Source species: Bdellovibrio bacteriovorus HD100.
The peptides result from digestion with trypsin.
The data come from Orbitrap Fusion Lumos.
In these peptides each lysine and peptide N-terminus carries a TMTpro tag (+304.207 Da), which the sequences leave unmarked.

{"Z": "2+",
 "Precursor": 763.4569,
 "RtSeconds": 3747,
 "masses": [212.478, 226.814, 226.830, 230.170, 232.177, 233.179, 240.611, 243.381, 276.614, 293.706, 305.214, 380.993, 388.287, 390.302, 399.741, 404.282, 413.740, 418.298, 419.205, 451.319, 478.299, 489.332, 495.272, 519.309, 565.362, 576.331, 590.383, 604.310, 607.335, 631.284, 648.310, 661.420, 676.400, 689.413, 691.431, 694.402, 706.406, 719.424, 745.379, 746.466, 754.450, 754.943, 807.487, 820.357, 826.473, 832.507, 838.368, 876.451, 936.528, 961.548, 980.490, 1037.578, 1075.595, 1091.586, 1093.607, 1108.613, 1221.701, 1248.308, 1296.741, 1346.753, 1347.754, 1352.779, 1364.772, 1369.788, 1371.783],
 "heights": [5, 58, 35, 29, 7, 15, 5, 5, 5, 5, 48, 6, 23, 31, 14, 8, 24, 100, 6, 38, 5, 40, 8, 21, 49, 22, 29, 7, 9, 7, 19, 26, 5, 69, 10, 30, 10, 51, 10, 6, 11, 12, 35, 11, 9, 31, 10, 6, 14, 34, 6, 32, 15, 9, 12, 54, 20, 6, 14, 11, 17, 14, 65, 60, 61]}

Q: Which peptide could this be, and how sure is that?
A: IATELENK [99%]

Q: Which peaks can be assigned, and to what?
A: 305.21 is tag ion; 390.30 is a1; 418.30 is b1; 451.32 is y1; 489.33 is b2; 565.36 is y2; 590.38 is b3; 691.43 is a4; 694.40 is y3; 719.42 is b4; 754.45 is p-H2O++; 754.94 is p-NH3++; 807.49 is y4; 832.51 is b5; 936.53 is y5; 961.55 is b6; 1037.58 is y6; 1075.60 is b7; 1091.59 is y7-NH3; 1108.61 is y7

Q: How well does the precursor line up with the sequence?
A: Calculated m/z: 763.4577; error: -1.1 ppm.